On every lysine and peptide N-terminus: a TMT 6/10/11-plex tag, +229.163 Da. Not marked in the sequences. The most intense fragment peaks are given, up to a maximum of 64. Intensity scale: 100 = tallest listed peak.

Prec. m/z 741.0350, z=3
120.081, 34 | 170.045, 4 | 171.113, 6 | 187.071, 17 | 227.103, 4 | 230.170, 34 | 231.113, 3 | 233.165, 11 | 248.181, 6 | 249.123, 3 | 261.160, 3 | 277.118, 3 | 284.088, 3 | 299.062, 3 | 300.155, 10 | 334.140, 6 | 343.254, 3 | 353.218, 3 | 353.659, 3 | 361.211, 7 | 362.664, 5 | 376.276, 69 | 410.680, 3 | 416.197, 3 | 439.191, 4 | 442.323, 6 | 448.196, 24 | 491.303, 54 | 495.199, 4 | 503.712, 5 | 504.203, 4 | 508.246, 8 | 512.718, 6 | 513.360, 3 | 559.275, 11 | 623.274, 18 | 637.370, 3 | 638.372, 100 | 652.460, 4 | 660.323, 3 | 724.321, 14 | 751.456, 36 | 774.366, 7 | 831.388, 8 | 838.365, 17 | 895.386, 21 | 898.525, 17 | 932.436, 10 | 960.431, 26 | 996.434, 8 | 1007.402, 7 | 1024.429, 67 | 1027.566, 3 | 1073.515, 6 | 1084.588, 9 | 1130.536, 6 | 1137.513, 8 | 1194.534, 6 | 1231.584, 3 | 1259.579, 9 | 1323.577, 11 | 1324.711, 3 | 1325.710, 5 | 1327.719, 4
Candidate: MM[Oxidation]DTNGELGEFLFDK, 0.95
Elemental formula: C92[13C]8H155N19[15N]2O31S2 | Precursor error: -0.7 ppm | Residues the ladder does not order: none
Explained peaks:
120.081, 34 (F immonium) | 170.045, 4 (?) | 171.113, 6 (int LG) | 187.071, 17 (int GE) | 227.103, 4 (?) | 230.170, 34 (intact tag) | 231.113, 3 (?) | 233.165, 11 (int FL-CO) | 248.181, 6 (?) | 249.123, 3 (int EF-CO) | 261.160, 3 (int FL) | 277.118, 3 (int EF) | 284.088, 3 (?) | 299.062, 3 (?) | 300.155, 10 (int GEL) | 334.140, 6 (int GEF) | 343.254, 3 (?) | 353.218, 3 (?) | 353.659, 3 (?) | 361.211, 7 (b1+) | 362.664, 5 (?) | 376.276, 69 (y1+) | 410.680, 3 (?) | 416.197, 3 (?) | 439.191, 4 (?) | 442.323, 6 (?) | 448.196, 24 (?) | 491.303, 54 (y2+) | 495.199, 4 (?) | 503.712, 5 (?) | 504.203, 4 (?) | 508.246, 8 (b2+) | 512.718, 6 (?) | 513.360, 3 (?) | 559.275, 11 (b3-CH4SO+) | 623.274, 18 (b3+) | 637.370, 3 (?) | 638.372, 100 (y3+) | 652.460, 4 (?) | 660.323, 3 (b4-CH4SO+) | 724.321, 14 (b4+) | 751.456, 36 (y4+) | 774.366, 7 (b5-CH4SO+) | 831.388, 8 (b6-CH4SO+) | 838.365, 17 (b5+) | 895.386, 21 (b6+) | 898.525, 17 (y5+) | 932.436, 10 (?) | 960.431, 26 (b7-CH4SO+) | 996.434, 8 (a7+) | 1007.402, 7 (b7-NH3+) | 1024.429, 67 (b7+) | 1027.566, 3 (y6+) | 1073.515, 6 (b8-CH4SO+) | 1084.588, 9 (y7+) | 1130.536, 6 (b9-CH4SO+) | 1137.513, 8 (b8+) | 1194.534, 6 (b9+) | 1231.584, 3 (?) | 1259.579, 9 (b10-CH4SO+) | 1323.577, 11 (b10+) | 1324.711, 3 (?) | 1325.710, 5 (?) | 1327.719, 4 (?)

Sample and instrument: The sample material stems from Drosophila melanogaster. Proteins were cut into peptides with trypsin. MS instrument: Orbitrap Fusion | fragmentation: HCD.